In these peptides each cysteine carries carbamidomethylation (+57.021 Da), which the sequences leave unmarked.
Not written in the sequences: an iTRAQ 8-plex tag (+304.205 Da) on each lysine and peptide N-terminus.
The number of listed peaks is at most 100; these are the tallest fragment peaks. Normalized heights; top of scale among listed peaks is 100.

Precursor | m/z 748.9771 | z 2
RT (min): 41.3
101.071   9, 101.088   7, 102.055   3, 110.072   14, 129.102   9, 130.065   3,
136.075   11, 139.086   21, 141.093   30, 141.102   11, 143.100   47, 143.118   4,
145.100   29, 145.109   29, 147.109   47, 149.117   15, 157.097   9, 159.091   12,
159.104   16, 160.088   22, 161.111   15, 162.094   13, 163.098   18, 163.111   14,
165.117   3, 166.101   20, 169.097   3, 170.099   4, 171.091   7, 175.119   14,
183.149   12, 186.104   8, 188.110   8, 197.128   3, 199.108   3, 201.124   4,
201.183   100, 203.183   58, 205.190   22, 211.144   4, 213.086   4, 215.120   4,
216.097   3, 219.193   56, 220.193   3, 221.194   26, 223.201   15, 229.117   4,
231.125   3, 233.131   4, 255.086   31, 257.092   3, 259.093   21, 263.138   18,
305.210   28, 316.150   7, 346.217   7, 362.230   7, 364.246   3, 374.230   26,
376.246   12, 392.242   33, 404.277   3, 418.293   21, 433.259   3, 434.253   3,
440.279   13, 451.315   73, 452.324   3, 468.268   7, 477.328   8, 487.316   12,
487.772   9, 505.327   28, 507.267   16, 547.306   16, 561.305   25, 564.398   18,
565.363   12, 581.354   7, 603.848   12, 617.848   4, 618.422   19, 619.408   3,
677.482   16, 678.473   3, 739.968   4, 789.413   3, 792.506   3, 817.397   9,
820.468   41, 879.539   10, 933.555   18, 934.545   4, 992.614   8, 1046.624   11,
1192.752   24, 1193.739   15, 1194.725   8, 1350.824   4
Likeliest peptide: ISLSDILK
Match probability: 99%
Formula: C54[13C]14H121N15[15N]2O19
Monoisotopic mass: 1495.9435 Da
Source protein: Precorrin methylase (cobJ, B0JS71)
Location: 346-353
Stretches of unproven order: none
Identified fragments: 305.210 cleaved tag, 316.150 LSD internal, 418.293 b1, 440.279 y5²⁺, 451.315 y1, 477.328 a2, 487.316 b2-H2O, 505.327 b2, 564.398 y2, 677.482 y3, 739.968 p-H2O²⁺, 792.506 y4, 820.468 b5, 879.539 y5, 933.555 b6, 992.614 y6, 1046.624 b7

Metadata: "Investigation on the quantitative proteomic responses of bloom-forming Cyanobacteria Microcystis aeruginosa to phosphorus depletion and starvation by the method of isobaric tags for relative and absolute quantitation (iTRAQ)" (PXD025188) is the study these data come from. Sample from Microcystis aeruginosa. The sample: strain: FACHB-905; material: cells; medium: BG-11 with varied phosphorus; time: 7 days; mixed conditions: phosphorus 5.4 mg/L (2 replicates), 0.054 mg/L (3 replicates), 0 mg/L (3 replicates); fraction: SCX fraction 7. The protease used was trypsin. Measured on Q Exactive HF (HCD).